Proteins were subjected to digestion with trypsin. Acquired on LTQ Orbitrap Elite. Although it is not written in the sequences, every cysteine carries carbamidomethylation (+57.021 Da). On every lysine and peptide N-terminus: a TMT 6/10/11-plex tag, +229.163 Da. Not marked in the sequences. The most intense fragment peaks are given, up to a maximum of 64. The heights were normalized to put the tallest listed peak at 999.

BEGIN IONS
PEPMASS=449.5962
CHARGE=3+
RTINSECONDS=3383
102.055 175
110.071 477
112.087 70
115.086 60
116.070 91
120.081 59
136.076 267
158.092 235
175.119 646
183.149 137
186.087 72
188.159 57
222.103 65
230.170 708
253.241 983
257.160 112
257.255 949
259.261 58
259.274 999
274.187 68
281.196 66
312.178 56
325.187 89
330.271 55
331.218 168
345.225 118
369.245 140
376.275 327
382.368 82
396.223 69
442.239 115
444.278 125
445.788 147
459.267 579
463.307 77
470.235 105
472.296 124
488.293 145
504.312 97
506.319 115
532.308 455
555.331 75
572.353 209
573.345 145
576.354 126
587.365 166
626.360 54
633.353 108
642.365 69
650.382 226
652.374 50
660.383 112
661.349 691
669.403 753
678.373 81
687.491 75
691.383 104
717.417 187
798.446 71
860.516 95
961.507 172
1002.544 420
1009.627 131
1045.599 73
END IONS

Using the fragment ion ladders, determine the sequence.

With m/z 449.5962 and charge 3+, the precursor has a neutral mass of 1345.767 Da.

y series | from C-terminus | start H2O + H+ (19.018):
y1 175.119: +156.101 = R
y2 274.187: +99.068 = V
y3 345.225: +71.038 = A
y4 459.267: +114.042 = N
y5 572.353: +113.086 = L/I
y6 669.403: +97.050 = P
y7 798.446: +129.043 = E
y8 961.507: +163.061 = Y
Interval from the last y ion to the full peptide (MH+): 385.27 = R with the terminal +229.16

The peptide RYEPINAVR is the match, with a theoretical mass of 1345.767 Da. These steps cannot tell L from I.

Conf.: confident, 99%
Fragment matches: 175.119 [y1], 274.187 [y2], 345.225 [y3], 459.267 [y4], 572.353 [y5], 669.403 [y6], 798.446 [y7], 961.507 [y8], 678.373 [b3], 158.092 [y1-NH3], 257.160 [y2-NH3], 442.239 [y4-NH3], 652.374 [y6-NH3], 532.308 [b2-NH3], 661.349 [b3-NH3], 650.382 [a3], 325.187 [internal PIN], 396.223 [internal PINA], 102.055 [Imm-E], 112.087 [Imm-R-NH3], 136.076 [Imm-Y], 230.170 [cleaved tag]